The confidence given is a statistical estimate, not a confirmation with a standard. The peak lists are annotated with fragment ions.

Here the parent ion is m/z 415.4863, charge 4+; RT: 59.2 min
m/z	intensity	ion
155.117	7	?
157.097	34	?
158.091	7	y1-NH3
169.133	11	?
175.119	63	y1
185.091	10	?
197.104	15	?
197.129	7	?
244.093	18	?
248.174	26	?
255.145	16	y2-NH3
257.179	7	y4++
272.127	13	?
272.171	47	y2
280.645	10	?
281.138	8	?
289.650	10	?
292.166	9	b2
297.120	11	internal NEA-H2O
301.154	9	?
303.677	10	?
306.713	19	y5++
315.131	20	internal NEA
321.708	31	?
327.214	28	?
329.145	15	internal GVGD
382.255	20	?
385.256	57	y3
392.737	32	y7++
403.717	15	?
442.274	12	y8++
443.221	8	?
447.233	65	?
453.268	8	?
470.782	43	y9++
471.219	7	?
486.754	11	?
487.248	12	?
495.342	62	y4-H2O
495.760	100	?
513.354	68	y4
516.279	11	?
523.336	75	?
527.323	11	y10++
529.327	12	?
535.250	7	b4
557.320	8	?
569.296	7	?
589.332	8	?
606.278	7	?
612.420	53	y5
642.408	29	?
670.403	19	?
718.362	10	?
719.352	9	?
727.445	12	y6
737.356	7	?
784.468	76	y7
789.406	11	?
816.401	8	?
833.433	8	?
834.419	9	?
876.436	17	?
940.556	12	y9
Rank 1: YKNEALGVGDVKLPR
Probability: 0.99
Alternatives: nothing close
PTMs: none
Elemental formula: C74H123N21O22
Calculated monoisotopic mass: 1657.9152 Da
Error: +0.6 ppm
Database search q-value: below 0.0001
Protein match: Testin (TES, Q2QLB2)
Location: 182-196
Species: Equus caballus
Order not shown by the fragments: Y1-K2, N3-E4

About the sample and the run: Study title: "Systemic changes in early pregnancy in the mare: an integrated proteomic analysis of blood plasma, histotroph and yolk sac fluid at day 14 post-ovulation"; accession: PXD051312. Organism: Equus caballus. Cleavage enzyme: trypsin. For these spectra the fragmentation method was HCD.